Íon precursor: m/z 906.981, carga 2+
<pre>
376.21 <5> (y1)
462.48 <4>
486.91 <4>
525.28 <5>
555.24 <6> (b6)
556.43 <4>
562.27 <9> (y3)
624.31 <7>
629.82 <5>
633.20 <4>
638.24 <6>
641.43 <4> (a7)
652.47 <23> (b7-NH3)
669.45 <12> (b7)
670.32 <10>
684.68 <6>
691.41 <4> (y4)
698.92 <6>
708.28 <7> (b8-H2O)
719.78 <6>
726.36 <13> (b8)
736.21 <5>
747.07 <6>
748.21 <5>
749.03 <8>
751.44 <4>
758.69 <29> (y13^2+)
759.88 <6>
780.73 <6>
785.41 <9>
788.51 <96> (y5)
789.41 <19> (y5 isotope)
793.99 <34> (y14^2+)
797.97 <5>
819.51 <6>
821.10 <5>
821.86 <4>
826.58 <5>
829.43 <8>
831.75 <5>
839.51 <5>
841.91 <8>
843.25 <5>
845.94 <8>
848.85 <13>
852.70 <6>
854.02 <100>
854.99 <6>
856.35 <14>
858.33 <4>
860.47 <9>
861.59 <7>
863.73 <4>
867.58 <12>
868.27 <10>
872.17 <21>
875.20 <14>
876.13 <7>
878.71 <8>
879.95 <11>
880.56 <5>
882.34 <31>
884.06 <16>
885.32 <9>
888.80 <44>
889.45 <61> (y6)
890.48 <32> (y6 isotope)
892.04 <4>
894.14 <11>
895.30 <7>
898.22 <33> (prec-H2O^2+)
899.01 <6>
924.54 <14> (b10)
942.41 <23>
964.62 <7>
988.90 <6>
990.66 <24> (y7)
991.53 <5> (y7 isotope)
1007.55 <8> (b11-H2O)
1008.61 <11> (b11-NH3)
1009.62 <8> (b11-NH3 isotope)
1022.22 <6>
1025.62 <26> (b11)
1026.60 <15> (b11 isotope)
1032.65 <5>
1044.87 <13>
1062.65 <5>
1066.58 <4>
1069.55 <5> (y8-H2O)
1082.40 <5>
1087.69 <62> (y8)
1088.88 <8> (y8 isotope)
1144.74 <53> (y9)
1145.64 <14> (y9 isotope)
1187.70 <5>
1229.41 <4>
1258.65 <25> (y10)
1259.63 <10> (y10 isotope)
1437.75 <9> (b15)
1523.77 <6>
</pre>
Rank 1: IIAEGANGPTTPEADK(+229.16)
Probability: 0.99
Modifications: a TMT 6/10/11-plex tag on K16 | Matched intensity: 51% | Residues the ladder does not order: E4-A6, A14-D15

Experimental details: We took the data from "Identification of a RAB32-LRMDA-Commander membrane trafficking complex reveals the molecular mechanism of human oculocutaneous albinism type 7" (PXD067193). The sample analysed here came from Homo sapiens. Sample details: material: GFP-trap pulldown from cultured cells; treatment: GFP-trap pull-down; method: TMT 10plex, high-pH fractionated, SPS-MS3, Proteome Discoverer result file. For digestion, trypsin was used. How were the ions fragmented? By CID. Fragment tolerance: 0.5 m/z.